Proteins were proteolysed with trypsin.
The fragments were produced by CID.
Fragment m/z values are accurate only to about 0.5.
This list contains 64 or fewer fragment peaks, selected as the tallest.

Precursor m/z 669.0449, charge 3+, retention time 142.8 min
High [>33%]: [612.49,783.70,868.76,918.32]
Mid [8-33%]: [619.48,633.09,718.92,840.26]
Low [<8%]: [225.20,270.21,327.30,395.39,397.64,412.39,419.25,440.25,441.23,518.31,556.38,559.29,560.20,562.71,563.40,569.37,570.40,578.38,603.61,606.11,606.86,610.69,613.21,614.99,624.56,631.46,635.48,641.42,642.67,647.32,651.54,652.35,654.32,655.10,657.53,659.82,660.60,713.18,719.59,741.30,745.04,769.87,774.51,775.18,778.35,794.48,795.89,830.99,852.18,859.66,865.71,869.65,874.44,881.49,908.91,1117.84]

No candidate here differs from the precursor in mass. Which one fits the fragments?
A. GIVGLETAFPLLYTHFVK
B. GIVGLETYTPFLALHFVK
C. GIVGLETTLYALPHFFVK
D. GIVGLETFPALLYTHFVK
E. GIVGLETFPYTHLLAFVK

It's A: GIVGLETAFPLLYTHFVK. Counting the matched b and y ions gives 16 for A, 9 for B, 10 for C, 12 for D and 9 for E.

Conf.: high, 99%
Labelled peaks:
* 794.48 = y6
* 559.29 = y9++
* 633.09 = y10++
* 718.92 = y12++
* 783.70 = y13++
* 840.26 = y14++
* 868.76 = y15++
* 918.32 = y16++
* 612.49 = y16+++
* 270.21 = b3
* 327.30 = b4
* 440.25 = b5
* 569.37 = b6
* 652.35 = b7-H2O